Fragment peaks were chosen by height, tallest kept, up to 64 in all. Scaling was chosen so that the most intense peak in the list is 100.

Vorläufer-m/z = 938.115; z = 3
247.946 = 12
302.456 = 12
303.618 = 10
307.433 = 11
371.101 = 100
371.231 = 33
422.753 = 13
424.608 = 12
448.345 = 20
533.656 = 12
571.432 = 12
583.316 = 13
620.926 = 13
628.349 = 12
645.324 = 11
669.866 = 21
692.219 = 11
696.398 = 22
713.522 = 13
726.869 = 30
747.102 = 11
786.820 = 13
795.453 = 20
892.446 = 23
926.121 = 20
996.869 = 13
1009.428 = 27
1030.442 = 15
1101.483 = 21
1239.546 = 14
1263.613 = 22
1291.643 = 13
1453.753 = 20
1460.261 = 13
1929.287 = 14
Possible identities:
1. WENPLM[+15.9949]GWASTADPLSNMVLTFSTK (0.85)
2. another sequence or form (0.15)
Molecular formula: C126H190N30O39S2; Calculated monoisotopic mass: 2811.3248 Da; Intensity explained: 19%; Backbone bonds with an ion: 6 of 24; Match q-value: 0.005; Residues the ladder does not order: W1-W8, S10-A12, D13-M18, T21-K25
Peak assignments: 583.316 -> y5 | 696.398 -> y6 | 795.453 -> y7 | 726.869 -> y13 2+ | 1030.442 -> b8 | 1101.483 -> b9

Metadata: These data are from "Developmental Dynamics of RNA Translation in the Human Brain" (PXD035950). Sample species: Homo sapiens. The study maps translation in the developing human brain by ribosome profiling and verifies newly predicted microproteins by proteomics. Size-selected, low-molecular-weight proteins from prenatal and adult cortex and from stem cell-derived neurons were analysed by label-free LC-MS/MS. Recorded for this sample: material: cerebral cortex; time: adult. The digesting enzyme was trypsin. Tandem mass spectra were obtained on LTQ Orbitrap Velos by means of CID fragmentation.